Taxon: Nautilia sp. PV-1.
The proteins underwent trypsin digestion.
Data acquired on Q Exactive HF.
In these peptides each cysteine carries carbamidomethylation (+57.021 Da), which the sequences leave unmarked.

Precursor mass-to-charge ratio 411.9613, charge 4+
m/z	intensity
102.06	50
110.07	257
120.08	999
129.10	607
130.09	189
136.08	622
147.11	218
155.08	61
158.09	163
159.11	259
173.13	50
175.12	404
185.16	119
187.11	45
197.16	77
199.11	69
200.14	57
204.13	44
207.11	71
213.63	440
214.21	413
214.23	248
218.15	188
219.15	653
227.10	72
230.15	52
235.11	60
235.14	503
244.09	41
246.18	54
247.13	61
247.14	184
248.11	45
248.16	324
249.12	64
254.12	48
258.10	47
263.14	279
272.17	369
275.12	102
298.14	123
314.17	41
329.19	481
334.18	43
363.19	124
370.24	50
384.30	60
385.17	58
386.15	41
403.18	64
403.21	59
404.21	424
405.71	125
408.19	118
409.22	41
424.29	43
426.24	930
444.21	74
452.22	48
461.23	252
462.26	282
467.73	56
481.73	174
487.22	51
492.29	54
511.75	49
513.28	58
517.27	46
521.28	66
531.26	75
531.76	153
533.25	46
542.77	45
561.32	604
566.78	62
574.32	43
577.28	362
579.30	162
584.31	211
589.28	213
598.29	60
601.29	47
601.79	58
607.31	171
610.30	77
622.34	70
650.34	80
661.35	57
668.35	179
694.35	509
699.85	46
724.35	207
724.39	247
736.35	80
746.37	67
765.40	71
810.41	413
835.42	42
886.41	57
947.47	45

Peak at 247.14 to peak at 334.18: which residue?
A difference of 87.04 is observed; it matches serine (S), residue mass 87.03.

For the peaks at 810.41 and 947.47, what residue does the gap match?
The gap amounts to 137.06; the matching residue is histidine (H) at residue mass 137.06.

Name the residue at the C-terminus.
That is arginine (R).

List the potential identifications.
VFSVQHHPEASPGPR
P(correct): 99%

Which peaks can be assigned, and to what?
y1+ = 175.12, y2+ = 272.17, y3+ = 329.19, y4+ = 426.24, y4++ = 213.63, y5+ = 513.28, y6+ = 584.31, y8+ = 810.41, y8++ = 405.71, y9+ = 947.47, y10++ = 542.77, y13++ = 699.85, b2+ = 247.14, b3+ = 334.18, b7+ = 835.42, b9++ = 531.26, b10++ = 566.78, b11++ = 610.30, y1-NH3+ = 158.09, y4-NH3+ = 409.22, b11-H2O++ = 601.29, b11-NH3++ = 601.79, a2+ = 219.15, int PEA = 298.14, int PEAS = 385.17, int QHH = 403.18, int SVQH = 452.22, E immonium = 102.06, H immonium = 110.07, F immonium = 120.08